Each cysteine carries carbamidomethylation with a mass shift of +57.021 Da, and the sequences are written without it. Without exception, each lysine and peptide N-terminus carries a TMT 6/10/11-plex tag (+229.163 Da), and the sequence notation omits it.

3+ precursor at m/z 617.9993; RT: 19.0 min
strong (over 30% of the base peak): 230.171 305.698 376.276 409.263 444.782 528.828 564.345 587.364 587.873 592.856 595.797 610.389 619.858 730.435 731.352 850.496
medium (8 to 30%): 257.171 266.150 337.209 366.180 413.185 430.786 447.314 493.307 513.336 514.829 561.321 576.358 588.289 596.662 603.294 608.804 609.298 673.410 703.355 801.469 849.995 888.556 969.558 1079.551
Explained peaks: 376.276 y1 +K | 513.336 y2 +H | 257.171 y2++ | 610.389 y3 +P | 305.698 y3++ | 561.321 y8++ | 603.294 b4 | 731.352 b5 +Q | 703.355 a5 | 596.662 precursor-CH4SO+++ | 266.150 PPA internal | 413.185 PPAM(ox) internal | 230.171 intact tag
Putative peptide: DSGNQPPAM(ox)VPHK
Assignment confidence: 90%
Next best: none found
Modified residues: oxidation on M9; Precursor error: +2.5 ppm; Share of listed intensity explained: 34%; Cleavages seen: 5 of 12; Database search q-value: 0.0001; Organism: Rattus norvegicus; Precursor neutral mass: 1850.976 Da

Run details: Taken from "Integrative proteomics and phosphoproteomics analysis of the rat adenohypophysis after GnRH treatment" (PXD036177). Taxonomy: Rattus norvegicus. Sample conditions: material: adenohypophysis; multiplexed conditions: negative control and GnRH (gonadorelin) treated. enzyme=trypsin. Precursors were fragmented using HCD; instrument: Q Exactive HF.